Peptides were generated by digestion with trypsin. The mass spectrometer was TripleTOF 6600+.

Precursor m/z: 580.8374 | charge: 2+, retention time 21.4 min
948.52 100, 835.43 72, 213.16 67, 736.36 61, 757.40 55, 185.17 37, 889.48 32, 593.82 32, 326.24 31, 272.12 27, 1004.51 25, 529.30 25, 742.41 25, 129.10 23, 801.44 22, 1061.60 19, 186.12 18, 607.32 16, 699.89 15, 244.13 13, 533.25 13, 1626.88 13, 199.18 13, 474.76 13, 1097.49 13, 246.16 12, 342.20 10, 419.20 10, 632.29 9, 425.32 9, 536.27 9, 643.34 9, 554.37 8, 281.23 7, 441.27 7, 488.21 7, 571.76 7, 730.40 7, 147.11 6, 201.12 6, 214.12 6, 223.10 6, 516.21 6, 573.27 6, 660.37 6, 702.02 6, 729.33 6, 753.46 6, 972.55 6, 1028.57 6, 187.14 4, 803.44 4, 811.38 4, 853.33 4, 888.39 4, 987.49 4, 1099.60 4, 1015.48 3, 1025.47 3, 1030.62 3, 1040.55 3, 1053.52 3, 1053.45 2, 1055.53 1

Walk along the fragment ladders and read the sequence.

The precursor at m/z 580.8374 with charge 2+ has a neutral mass of 1159.660 Da.

y series | from C-terminus | start H2O + H+ (19.018):
y1 147.11: +128.09 = K
y ion 536.27: +389.16 = a gap, not read here
y ion 607.32: +71.05 = A
y ion 736.36: +129.04 = E
y ion 835.43: +99.07 = V
y ion 948.52: +113.09 = L/I
y ion 1061.60: +113.08 = L/I
From the final y ion to the full peptide (MH+): 99.07 = V

b series | from N-terminus | start H+ (1.007):
b2 213.16: +212.15 = maybe L/I + V; order not shown
b3 326.24: +113.08 = L/I
b4 425.32: +99.08 = V
b5 554.37: +129.05 = E
b7 753.46: +199.09 = maybe A + Q; order not shown
The whole peptide (MH+ - H2O) lies 389.20 above the last b ion, matching a gap, not read here

b 753.46 plus y 536.27 differs from the neutral mass plus two protons by 128.06 = Q
b 753.46 plus y 147.11 differs from the neutral mass plus two protons by 261.10 = maybe F + N; order not shown

Partial sequence: VLLVEAQ(261.10 Da)K. L is written for L/I.

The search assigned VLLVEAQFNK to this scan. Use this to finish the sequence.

Gap 261.10 -> FN (261.111)
Total: 1159.660 Da calculated, 1159.660 Da from the precursor.

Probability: 0.99
Peak labels: 129.10 y(1)-H2O, 147.11 y(1), 185.17 a(2), 213.16 b(2), 244.13 y(2)-NH3, 326.24 b(3), 425.32 b(4), 474.76 y(8)++, 536.27 y(4), 554.37 b(5), 607.32 y(5), 736.36 y(6), 753.46 b(7), 835.43 y(7), 948.52 y(8), 1061.60 y(9)